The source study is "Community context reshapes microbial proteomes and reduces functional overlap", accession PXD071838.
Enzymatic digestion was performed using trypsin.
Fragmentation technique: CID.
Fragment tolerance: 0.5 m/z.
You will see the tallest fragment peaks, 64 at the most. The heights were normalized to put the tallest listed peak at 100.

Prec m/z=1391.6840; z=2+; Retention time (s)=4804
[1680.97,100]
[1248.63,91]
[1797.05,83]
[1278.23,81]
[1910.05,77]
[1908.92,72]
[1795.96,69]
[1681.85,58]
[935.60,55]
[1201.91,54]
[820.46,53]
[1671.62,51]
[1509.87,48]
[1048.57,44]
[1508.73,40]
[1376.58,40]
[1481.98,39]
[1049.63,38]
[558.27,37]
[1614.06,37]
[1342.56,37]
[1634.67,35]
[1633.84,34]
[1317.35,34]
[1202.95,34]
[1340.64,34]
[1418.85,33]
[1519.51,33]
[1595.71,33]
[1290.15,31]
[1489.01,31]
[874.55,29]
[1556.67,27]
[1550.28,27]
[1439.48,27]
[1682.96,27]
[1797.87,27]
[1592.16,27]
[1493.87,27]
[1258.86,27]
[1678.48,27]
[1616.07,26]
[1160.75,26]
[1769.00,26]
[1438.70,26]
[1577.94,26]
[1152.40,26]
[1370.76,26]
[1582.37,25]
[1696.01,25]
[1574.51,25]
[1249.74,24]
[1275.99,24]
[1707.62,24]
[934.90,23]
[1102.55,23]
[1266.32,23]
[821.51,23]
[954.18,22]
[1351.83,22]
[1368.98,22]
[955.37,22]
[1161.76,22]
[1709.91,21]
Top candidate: GGNPNSYAILDGDIFSILDFDGNVIR (strong)
Calculated mass: 2781.3610 Da; Mass error: -2.7 ppm; Intensity explained: 38%; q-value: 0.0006; Taxon: Butyrivibrio fibrisolvens; Measured neutral mass: 2781.353 Da; Stretches of unproven order: G1-I9, G12-D13, I14-F15, S16-I17, F20-D21, G22-R26
Peak labels:
558.27: y5
820.46: y7
935.60: y8
1048.57: y9
1248.63: y11
1508.73: y13
1680.97: y15
1795.96: y16
1908.92: y17
874.55: b9
1102.55: b11
1370.76: b14-NH3
821.51: y7+i
1249.74: y11+i
1681.85: y15+i
1797.05: y16+i
1910.05: y17+i